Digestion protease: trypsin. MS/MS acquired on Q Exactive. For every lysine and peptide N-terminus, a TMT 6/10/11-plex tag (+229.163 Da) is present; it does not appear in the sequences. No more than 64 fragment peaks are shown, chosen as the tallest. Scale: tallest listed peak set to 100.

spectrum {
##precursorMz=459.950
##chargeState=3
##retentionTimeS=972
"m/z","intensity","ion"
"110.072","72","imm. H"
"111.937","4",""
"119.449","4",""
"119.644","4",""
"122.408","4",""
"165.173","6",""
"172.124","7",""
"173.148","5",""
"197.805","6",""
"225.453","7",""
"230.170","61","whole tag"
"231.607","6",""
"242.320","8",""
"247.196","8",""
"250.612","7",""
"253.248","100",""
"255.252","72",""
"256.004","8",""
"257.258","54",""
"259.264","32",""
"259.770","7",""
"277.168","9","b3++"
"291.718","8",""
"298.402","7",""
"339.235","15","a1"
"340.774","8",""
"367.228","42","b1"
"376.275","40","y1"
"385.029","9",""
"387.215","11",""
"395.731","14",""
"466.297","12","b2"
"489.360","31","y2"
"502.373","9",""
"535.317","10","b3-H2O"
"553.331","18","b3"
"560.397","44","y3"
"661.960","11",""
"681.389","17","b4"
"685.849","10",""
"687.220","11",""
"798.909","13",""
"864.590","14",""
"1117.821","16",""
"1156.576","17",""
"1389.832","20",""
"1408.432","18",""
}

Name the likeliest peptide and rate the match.
HVSQHAIK
Confidence: very high

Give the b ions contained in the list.
b1, b2, b3 and b4.

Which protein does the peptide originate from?
40s ribosomal protein L44e (KIW84_072471, A0A9D4ZUE3, Pisum sativum), residues 107 to 114; number of other genes with the same peptide: 1.

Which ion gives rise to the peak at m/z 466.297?
Peak m/z 466.297 -> b2: the first 2 residues (HV), charge 1+.

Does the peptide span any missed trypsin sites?
No site was missed.